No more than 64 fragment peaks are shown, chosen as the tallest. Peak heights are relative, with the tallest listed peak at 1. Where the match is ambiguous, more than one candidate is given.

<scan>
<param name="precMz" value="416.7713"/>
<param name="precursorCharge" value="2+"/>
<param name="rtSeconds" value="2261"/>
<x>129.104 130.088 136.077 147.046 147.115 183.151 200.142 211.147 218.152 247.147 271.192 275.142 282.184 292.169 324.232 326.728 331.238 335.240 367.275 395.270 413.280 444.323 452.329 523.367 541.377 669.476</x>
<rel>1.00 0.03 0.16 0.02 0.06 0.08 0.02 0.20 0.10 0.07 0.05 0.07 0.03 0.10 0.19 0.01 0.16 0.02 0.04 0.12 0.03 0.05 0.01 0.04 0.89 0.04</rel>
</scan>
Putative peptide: YKPLLAK, probability 99%
Elemental formula: C41H69N9O9
Error: +7.5 ppm
Explained intensity: 93%
Backbone bonds with an ion: 6 of 6
Protein's organism: Homo sapiens
Precursor neutral mass: 831.528 Da
Assigned peaks:
147.115	y1
218.152	y2
331.238	y3
444.323	y4
541.377	y5
271.192	y5²⁺
669.476	y6
335.240	y6²⁺
292.169	b2
129.104	y1-H2O
130.088	y1-NH3
200.142	y2-H2O
326.728	y6-NH3²⁺
275.142	b2-NH3
183.151	int. PL-CO
211.147	int. PL
324.232	int. PLL
395.270	int. PLLA
452.329	int. KPLL
136.077	imm Y

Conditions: Species of origin: Homo sapiens. Fragment ions were generated by HCD.